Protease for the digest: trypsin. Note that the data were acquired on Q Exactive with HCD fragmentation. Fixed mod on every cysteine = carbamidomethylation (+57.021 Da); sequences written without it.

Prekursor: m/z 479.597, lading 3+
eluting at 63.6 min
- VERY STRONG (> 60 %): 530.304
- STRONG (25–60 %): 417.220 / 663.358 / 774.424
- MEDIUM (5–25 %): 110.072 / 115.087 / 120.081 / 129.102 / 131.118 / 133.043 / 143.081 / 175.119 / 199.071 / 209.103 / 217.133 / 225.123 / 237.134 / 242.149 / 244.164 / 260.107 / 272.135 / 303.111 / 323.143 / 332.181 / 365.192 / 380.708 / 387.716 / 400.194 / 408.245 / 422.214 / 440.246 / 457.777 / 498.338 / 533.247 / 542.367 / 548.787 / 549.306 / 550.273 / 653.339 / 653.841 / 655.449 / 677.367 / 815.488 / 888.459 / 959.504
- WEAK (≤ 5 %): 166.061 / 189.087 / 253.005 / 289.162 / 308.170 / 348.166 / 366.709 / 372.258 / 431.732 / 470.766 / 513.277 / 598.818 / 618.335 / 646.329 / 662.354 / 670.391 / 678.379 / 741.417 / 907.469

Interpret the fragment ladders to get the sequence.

Taking the precursor at m/z 479.597 with its charge of 3+, we get a neutral mass of 1435.769 Da.

y series, C-terminal end first, starting from the mass of water plus a proton (19.018):
y1 175.119: +156.101 = R
y2 289.162: +114.043 = N
y3 417.220: +128.058 = Q
y4 530.304: +113.084 = L/I
y5 677.367: +147.063 = F
y6 774.424: +97.057 = P
y7 888.459: +114.035 = N
y8 959.504: +71.045 = A
Remainder from the last y ion to MH+: 477.27 = an unassigned stretch

b ladder (N-terminus first), start = proton (1.007):
b2 242.149: +241.142 = a gap that fits L/I + Q (order open)
b ion 549.306: +307.157 = an unassigned stretch
b ion 663.358: +114.052 = N
b ion 907.469: +244.111 = a gap that fits F + P, or L/I + M (order open)

Across the two ladders, b 242.149 to the complement of y 959.504: 236.13 = a gap that fits H + V (order open)

Reading, N- to C-terminus: {241.142}{236.13}ANPFLQNR (unresolved stretches are given as masses). I and L are not distinguished.

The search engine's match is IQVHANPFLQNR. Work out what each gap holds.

241.142: IQ, 241.143 by calculation
236.13: VH, 236.127 by calculation
Total: 1435.768 Da calculated, 1435.769 Da from the precursor.

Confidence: almost certain, 99%
Peak identities: 110.07 = immonium H, 120.08 = immonium F, 175.12 = y1, 209.10 = internal-HA, 225.12 = b2-17, 237.13 = internal-VH, 242.15 = b2, 272.14 = y2-17, 289.16 = y2, 308.17 = internal-VHA, 323.14 = internal-HAN, 332.18 = b6^2+, 365.19 = internal-QVH, 380.71 = b7^2+, 387.72 = y6^2+, 400.19 = y3-17, 417.22 = y3, 422.21 = internal-VHAN, 513.28 = y4-17, 530.30 = y4, 548.79 = y9^2+, 549.31 = b5, 646.33 = b6-17, 653.84 = y11-17^2+, 662.35 = y11^2+, 663.36 = b6, 677.37 = y5, 774.42 = y6, 888.46 = y7, 907.47 = b8, 959.50 = y8